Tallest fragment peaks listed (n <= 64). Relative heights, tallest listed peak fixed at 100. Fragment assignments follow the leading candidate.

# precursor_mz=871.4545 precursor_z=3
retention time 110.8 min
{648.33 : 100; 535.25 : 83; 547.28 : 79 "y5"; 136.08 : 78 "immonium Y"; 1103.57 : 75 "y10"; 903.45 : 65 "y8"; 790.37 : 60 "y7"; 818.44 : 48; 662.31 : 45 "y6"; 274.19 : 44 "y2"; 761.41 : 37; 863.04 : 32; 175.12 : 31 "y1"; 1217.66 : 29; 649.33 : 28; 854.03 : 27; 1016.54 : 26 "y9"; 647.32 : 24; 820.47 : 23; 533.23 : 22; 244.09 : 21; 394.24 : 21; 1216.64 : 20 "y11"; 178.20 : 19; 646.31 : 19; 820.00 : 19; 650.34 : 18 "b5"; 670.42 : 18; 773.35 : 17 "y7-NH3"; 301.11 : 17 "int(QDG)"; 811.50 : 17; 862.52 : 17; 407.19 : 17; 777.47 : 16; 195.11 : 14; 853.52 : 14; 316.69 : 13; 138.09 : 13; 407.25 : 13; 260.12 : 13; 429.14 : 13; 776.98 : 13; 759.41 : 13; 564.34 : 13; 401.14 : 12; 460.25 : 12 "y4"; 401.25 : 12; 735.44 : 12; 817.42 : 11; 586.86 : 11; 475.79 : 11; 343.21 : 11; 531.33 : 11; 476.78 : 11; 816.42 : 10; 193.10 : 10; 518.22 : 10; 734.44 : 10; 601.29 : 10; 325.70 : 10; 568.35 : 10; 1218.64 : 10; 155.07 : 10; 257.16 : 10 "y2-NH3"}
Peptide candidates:
1. [Dimethyl:2H(4)]-NDFQLIGIQDGYLSLLQDSGEVR (90%)
PTMs: a deuterated dimethyl label on the N-terminus | Bonds covered: 11 of 22 | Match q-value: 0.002 | Protein: Eukaryotic translation initiation factor 5A-1 (Eif5a, P63242) | Order not shown by the fragments: N1-L5, I6-Y12, G20-E21

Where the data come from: The sample was obtained from Mus musculus. Sample conditions: strain: C57BL/6; material: primary cortical neurons (embryonic, 7 days in vitro); medium: neurobasal medium with B27; extract: N-terminal peptide enrichment (TAILS); fraction: fraction 1. Protease used: trypsin. Setup: LTQ Orbitrap, HCD.